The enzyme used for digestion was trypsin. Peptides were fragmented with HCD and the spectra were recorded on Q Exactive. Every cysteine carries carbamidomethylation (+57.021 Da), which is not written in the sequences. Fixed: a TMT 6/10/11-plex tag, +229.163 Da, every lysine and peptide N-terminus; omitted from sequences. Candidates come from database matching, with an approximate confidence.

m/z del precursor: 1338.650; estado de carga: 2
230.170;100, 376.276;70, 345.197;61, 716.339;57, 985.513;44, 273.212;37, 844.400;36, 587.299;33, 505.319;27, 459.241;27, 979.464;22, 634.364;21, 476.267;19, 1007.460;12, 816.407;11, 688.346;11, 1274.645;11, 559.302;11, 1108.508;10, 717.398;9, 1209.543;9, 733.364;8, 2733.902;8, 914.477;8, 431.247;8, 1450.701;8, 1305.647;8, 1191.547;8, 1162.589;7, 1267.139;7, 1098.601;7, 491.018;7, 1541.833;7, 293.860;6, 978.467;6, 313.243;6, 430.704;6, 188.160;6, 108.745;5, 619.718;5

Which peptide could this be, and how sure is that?
1) DNQEQYTTIQIANM(+15.99)M(+15.99)EEK (99%)

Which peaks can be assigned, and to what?
intact tag (230.170); b_1+ (345.197); y_1+ (376.276); a_2+ (431.247); b_2+ (459.241); y_2+ (505.319); a_3+ (559.302); b_3+ (587.299); y_3+ (634.364); a_4+ (688.346); b_4+ (716.339); y_4-CH4SO+ (717.398); a_5+ (816.407); b_5+ (844.400); a_6+ (979.464); b_6+ (1007.460); b_7+ (1108.508); b_8-H2O+ (1191.547); b_10+ (1450.701)

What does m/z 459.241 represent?
You are looking at b_2+ at m/z 459.241, which corresponds to the first 2 residues (DN), charge 1+.

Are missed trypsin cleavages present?
No missed sites.